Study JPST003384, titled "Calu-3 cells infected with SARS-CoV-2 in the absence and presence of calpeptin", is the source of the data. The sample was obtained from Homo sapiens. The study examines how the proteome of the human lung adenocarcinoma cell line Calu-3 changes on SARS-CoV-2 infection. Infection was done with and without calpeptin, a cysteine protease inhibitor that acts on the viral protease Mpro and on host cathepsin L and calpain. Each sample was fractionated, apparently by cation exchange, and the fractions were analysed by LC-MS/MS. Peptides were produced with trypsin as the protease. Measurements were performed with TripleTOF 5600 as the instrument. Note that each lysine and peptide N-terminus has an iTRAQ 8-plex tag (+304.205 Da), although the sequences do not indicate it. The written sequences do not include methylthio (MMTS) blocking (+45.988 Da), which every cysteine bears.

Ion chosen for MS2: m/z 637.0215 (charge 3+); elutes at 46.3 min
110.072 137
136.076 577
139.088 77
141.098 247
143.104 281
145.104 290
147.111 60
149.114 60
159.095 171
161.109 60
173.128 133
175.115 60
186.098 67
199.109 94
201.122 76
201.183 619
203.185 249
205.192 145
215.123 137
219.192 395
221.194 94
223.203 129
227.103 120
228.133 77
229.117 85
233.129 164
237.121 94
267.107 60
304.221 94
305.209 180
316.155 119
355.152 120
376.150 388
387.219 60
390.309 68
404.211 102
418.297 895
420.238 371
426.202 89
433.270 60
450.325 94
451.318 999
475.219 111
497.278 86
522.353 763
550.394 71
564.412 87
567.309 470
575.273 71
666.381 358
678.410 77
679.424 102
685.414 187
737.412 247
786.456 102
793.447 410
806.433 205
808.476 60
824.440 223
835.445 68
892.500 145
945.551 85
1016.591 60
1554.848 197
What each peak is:
451.318 → y1+ +K
522.353 → y2+ +A
685.414 → y3+ +Y
786.456 → y4+ +T
497.278 → y11+++
420.238 → b1+ +D
567.309 → b2+ +F
666.381 → b3+ +V
737.412 → b4+ +A
824.440 → b5+ +S
806.433 → b5-H2O+
136.076 → imm. Y
305.209 → whole tag
Assignment: DFVASIDATYAK (secure)
Modified residues: only the fixed ones
Chemical formula: C73[13C]14H137N19[15N]2O26
Error: -1.4 ppm
Intensity explained: 38%
Cleavages seen: 9 of 11
Source protein: DNA replication licensing factor MCM3 (MCM3, P25205)
Location: 82-93
Organism: Homo sapiens
Stretches of unproven order: I6-A8